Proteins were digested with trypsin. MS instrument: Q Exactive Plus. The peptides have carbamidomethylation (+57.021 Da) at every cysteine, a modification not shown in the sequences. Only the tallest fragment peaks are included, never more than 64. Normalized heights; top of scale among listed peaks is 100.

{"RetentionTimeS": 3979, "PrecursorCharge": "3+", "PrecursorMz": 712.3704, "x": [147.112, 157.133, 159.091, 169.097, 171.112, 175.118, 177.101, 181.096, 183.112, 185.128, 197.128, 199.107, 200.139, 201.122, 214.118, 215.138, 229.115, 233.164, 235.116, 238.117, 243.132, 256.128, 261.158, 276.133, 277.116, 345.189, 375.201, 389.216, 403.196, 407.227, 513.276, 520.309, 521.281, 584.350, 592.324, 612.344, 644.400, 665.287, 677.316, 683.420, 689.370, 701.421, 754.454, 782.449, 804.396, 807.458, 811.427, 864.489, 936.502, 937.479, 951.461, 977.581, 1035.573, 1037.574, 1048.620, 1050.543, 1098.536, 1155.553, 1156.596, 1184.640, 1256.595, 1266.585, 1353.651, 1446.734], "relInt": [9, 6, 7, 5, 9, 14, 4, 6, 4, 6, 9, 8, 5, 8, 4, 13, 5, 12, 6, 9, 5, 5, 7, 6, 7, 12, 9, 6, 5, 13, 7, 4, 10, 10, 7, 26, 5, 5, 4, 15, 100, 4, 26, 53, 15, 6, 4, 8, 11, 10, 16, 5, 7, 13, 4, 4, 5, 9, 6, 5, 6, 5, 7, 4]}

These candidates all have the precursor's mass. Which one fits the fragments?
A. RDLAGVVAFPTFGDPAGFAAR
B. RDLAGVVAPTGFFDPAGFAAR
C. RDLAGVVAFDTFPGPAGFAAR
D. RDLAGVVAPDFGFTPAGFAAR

Candidate B: RDLAGVVAPTGFFDPAGFAAR. Totals of matched b and y ions: 11 for A, 17 for B, 10 for C and 12 for D.

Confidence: very high, 99%
Assigned peaks:
175.12	y1
521.28	y5
592.32	y6
689.37	y7
345.19	y7++
804.40	y8
951.46	y9
1098.54	y10
1155.55	y11
1256.60	y12
1353.65	y13
513.28	b5
612.34	b6
782.45	b8
1037.57	b11
1184.64	b12
1446.73	b14
584.35	a6
754.45	a8
157.13	int LA-CO
169.10	int AP
171.11	int VA
181.10	int PT-H2O
185.13	int LA
199.11	int PT
201.12	int DL-CO
229.12	int DL
238.12	int PTG-H2O
256.13	int PTG
276.13	int AGF
403.20	int PTGF
665.29	int PTGFFD